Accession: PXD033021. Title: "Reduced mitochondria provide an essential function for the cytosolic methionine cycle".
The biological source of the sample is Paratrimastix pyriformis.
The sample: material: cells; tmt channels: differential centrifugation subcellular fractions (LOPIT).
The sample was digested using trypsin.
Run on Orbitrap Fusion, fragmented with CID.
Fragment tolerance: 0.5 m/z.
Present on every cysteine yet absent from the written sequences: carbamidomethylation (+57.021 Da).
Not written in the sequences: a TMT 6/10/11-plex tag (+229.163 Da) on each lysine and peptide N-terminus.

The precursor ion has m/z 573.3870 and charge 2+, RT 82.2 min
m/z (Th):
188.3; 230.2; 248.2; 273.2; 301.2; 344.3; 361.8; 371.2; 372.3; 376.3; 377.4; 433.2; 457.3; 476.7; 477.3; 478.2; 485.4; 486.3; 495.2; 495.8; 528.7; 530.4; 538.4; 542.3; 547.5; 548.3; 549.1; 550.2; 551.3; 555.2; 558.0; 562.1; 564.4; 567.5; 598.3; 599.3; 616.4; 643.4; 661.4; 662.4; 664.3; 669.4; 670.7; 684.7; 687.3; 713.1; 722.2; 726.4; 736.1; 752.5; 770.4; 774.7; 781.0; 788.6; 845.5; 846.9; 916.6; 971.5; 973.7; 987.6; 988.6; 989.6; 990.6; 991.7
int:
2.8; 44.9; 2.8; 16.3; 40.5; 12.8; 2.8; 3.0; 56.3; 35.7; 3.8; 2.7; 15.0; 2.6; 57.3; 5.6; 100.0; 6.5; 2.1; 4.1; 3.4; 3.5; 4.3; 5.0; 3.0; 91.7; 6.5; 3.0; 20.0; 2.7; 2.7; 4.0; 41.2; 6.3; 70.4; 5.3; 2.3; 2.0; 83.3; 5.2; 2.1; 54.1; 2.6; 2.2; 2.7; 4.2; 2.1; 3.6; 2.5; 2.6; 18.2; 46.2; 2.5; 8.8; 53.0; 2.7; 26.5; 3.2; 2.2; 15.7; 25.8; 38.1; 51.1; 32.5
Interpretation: AALLATK
Reliability: likely, 80%
Other contenders: AAILATK [long shot, 15%]
I/L variants: identical fragment masses.
Precursor neutral mass: 1144.759 Da
Fragment ions, taking the likeliest candidate:
376.3: y1
477.3: y2
548.3: y3
661.4: y4
774.7: y5
845.5: y6
301.2: b1
372.3: b2
485.4: b3
598.3: b4
669.4: b5
770.4: b6
530.4: y3-H2O
643.4: y4-H2O
752.5: b6-H2O
273.2: a1
344.3: a2
457.3: a3
564.4: prec-H2O++
377.4: y1 13C
478.2: y2 13C
486.3: b3 13C
549.1: y3 13C
599.3: b4 13C
662.4: y4 13C